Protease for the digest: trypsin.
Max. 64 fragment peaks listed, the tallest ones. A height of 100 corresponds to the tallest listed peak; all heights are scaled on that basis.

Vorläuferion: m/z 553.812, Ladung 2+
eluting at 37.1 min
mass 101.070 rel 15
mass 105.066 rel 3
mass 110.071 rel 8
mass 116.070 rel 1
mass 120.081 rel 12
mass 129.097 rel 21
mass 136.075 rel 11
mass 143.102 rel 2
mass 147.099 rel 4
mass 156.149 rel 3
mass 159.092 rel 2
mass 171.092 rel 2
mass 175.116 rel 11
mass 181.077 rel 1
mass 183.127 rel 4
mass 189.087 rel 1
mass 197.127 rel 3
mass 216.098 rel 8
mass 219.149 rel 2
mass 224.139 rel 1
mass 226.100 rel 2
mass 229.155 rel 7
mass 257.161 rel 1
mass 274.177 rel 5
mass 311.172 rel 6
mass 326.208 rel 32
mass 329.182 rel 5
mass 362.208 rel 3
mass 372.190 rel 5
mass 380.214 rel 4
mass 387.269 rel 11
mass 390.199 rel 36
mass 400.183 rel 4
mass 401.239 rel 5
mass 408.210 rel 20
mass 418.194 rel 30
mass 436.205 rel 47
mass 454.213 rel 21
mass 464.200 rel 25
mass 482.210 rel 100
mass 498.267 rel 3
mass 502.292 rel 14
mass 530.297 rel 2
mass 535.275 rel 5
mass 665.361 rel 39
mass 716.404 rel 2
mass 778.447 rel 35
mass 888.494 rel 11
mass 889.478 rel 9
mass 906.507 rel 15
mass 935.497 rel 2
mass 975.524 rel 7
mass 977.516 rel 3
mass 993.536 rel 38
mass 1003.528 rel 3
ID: ISQLYDIVR (prob. 90%); or LSQLYDIVR (prob. 10%)
The sequence fits with Ile and with Leu.
PTMs: none; Theoretical neutral mass: 1105.6132 Da; Intensity explained: 34%; Residues the ladder does not order: I7-V8
Assignments under the best match: 175.12 = y1, 387.27 = y3, 502.29 = y4, 665.36 = y5, 778.45 = y6, 906.51 = y7, 993.54 = y8, 329.18 = b3, 257.16 = y2-NH3, 888.49 = y7-H2O, 889.48 = y7-NH3, 975.52 = y8-H2O, 311.17 = b3-H2O, 101.07 = Imm-Q, 136.08 = Imm-Y